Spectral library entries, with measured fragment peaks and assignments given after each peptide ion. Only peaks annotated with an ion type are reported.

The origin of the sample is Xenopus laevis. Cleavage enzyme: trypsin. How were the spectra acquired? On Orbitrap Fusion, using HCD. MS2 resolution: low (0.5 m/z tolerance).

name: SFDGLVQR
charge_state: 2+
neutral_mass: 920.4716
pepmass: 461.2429
peakList:
  - [157.1, 88, "y1-H2O"]
  - [175.0, 162, "y1"]
  - [207.0, 1000, "a2"]
  - [235.1, 151, "b2"]
  - [286.2, 144, "y2-NH3"]
  - [303.1, 93, "y2"]
  - [332.0, 48, "b3-H2O"]
  - [385.1, 66, "y3-NH3"]
  - [402.1, 123, "y3"]
  - [515.3, 58, "y4"]
  - [572.2, 371, "y5"]
  - [573.3, 165, "y5 isotope"]
  - [669.3, 39, "y6-H2O"]
  - [670.2, 39, "y6-NH3"]
  - [687.2, 515, "y6"]
Certainty: high, 99%

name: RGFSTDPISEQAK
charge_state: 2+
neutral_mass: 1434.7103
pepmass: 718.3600
peakList:
  - [129.2, 230, "a1"]
  - [147.1, 220, "y1"]
  - [200.1, 83, "y2-H2O"]
  - [218.2, 269, "y2"]
  - [328.3, 87, "y3-H2O"]
  - [329.3, 154, "y3-NH3 or y6-H2O^2+"]
  - [346.2, 134, "y3"]
  - [381.3, 135, "b7^2+"]
  - [437.8, 68, "b8^2+"]
  - [562.3, 196, "y5"]
  - [664.3, 1000, "b6"]
  - [665.3, 261, "b6 isotope"]
  - [761.3, 101, "b7"]
  - [772.4, 385, "y7"]
  - [773.4, 141, "y7 isotope"]
  - [846.4, 139, "a8"]
  - [874.4, 306, "b8"]
  - [875.4, 153, "b8 isotope"]
  - [943.4, 83, "b9-H2O"]
  - [961.5, 136, "b9"]
  - [962.4, 74, "b9 isotope"]
  - [1062.5, 68, "a10"]
  - [1090.5, 306, "b10"]
  - [1091.5, 152, "b10 isotope"]
  - [1190.5, 75, "a11"]
  - [1218.6, 195, "b11"]
  - [1219.5, 76, "b11 isotope"]
  - [1261.6, 99, "y12-H2O or a12"]
  - [1289.6, 148, "b12"]
  - [1290.6, 118, "b12 isotope"]
Certainty: high, 99%

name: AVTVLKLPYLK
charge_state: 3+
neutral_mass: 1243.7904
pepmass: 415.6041
peakList:
  - [129.1, 726, "y1-H2O"]
  - [143.1, 1000, "a2"]
  - [147.0, 171, "y1"]
  - [171.1, 218, "b2"]
  - [242.1, 237, "y2-H2O"]
  - [260.2, 315, "y2"]
  - [487.2, 121, "y8^2+"]
  - [502.2, 89, "y4-H2O"]
  - [520.2, 504, "y4"]
  - [633.3, 212, "y5"]
  - [634.3, 69, "y5 isotope"]
  - [761.4, 142, "y6"]
  - [874.6, 230, "y7"]
  - [875.5, 127, "y7 isotope"]
Certainty: high, 99%